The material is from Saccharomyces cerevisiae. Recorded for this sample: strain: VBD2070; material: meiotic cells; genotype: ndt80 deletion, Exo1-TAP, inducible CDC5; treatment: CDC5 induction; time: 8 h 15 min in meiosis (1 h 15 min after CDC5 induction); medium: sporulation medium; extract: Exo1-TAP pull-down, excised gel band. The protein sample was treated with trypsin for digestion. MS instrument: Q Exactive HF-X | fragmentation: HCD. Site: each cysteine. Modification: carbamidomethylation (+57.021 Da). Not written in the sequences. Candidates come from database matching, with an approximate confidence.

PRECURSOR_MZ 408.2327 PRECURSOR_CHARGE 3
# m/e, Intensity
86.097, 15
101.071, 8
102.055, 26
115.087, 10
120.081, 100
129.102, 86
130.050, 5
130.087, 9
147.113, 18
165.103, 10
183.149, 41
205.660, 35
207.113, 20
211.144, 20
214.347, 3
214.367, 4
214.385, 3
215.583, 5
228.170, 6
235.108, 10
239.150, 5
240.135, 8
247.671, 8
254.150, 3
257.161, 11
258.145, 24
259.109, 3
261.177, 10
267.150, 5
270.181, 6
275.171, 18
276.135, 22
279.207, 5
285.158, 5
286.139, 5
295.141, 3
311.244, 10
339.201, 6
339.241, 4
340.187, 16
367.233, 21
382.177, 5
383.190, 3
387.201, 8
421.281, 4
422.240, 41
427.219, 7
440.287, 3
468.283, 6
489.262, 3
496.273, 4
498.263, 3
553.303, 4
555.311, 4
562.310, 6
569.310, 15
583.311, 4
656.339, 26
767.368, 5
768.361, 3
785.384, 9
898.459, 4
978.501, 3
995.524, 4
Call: VKPIESFFQK
Probability: 0.99
Mods: none; Formula: C59H91N13O15; Monoisotopic mass: 1221.6758 Da; Precursor error: +0.4 ppm; Share of listed intensity explained: 71%; Protein's organism: Saccharomyces cerevisiae; Precursor neutral mass: 1221.676 Da; Residues the ladder does not order: none
Explained peaks: 86.097 [L/I immonium], 101.071 [Q immonium], 102.055 [E immonium], 120.081 [F immonium], 129.102 [y1-18], 130.087 [y1-17], 147.113 [y1], 207.113 [SF-28 internal], 211.144 [b2-17], 228.170 [b2], 235.108 [SF internal], 257.161 [y2-18], 258.145 [y2-17], 267.150 [FF-28 internal], 275.171 [y2], 276.135 [FQ internal], 285.158 [y4^2+], 295.141 [FF internal], 339.241 [KPI internal], 340.187 [PIE internal], 382.177 [SFF internal], 421.281 [b4-17], 422.240 [y3], 427.219 [PIES internal], 468.283 [KPIE internal], 489.262 [y8-18^2+], 498.263 [y8^2+], 553.303 [y9-18^2+], 562.310 [y9^2+], 569.310 [y4], 656.339 [y5], 767.368 [y6-18], 768.361 [y6-17], 785.384 [y6], 898.459 [y7], 978.501 [y8-17], 995.524 [y8]